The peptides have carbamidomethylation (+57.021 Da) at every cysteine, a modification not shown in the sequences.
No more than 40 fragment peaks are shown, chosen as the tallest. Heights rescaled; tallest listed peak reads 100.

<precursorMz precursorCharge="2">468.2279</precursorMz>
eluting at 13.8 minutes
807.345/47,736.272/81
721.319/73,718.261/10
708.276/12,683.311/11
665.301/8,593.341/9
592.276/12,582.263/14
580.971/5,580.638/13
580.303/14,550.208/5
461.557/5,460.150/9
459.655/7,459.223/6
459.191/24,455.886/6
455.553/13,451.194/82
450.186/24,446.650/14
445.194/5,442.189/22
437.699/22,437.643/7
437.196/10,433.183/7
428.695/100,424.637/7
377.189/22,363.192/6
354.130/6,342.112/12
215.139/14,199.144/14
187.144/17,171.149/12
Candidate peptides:
1) TLEANEMK: 90%
Mods: none
Formula: C38H66N10O15S
Theoretical neutral mass: 934.4430 Da
Bonds covered: 2 of 7
Observed mass: 934.441 Da
Ion assignments: y_5 = 592.28, y_6 = 721.32, b_2 = 215.14, a_2 = 187.14, parent-H2O++ = 459.22

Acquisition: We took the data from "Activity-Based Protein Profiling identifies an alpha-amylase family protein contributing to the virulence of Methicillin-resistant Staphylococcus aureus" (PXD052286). The sample material stems from Staphylococcus aureus. Sample conditions: strain: USA300 JE2; material: cells; medium: tryptic soy agar with 100 mM MgCl2; time: 24 h growth; extract: streptavidin enrichment of probe-labelled proteins. Proteolytic enzyme: trypsin. Instrument used: LTQ Orbitrap. Fragmentation used: CID.